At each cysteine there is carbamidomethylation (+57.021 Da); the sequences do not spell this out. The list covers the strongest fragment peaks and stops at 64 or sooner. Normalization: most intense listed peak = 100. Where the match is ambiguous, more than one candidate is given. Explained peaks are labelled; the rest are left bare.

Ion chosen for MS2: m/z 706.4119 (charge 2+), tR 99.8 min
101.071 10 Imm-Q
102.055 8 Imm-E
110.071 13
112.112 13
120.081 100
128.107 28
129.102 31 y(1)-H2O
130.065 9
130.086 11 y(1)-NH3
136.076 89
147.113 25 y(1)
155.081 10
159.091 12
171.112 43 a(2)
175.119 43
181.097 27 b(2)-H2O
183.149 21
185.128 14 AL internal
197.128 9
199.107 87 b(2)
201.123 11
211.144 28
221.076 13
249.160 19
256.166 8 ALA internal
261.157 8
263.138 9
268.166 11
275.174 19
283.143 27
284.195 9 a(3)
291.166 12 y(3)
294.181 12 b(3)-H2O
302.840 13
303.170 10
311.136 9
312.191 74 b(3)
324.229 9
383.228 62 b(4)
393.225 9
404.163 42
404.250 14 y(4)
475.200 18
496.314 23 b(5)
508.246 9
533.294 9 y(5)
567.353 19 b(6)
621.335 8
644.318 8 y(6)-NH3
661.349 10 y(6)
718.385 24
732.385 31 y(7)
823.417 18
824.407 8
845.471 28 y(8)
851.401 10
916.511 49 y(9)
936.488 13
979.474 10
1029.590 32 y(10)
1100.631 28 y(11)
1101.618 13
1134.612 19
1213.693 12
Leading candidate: [+26.0157]-TALALAIAQELGSK [fairly confident, 85%]
Monoisotopic mass: 1410.8082 Da
Precursor mass error: +0.7 ppm
Backbone bonds with an ion: 11 of 13
Observed mass: 1410.809 Da

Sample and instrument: The biological source of the sample is Mus musculus. Conditions of this sample: strain: C57BL/6; material: jejunum enterocytes. Digestion enzyme: trypsin. MS/MS fragmentation: HCD.